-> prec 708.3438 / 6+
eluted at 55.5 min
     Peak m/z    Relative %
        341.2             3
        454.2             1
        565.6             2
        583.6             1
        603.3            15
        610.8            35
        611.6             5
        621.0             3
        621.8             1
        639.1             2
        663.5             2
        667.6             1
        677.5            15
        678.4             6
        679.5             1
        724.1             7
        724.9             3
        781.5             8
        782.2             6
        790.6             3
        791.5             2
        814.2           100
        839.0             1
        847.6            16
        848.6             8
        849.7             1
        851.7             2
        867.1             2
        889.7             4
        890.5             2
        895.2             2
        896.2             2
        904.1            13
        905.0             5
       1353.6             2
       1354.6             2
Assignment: C(+57.02)QDGSLWHQEAVTAC(+57.02)AVTSLIKDLNINDHNGNPSAPPSK (prob. 60%); else something else (prob. 40%)
Observed mass: 4244.019 Da
Peak identities: {"610.8": "y12++", "781.5": "y15++", "677.5": "y19+++", "847.6": "b7", "848.6": "b7 13C"}

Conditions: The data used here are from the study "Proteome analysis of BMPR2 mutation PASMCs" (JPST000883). Sample origin: Mus musculus. Recorded for this sample: material: pulmonary artery smooth muscle cells; treatment: hypoxia. Digestion: trypsin. Run on Orbitrap Fusion ETD. The fragment scans are low resolution (about ±0.5 m/z).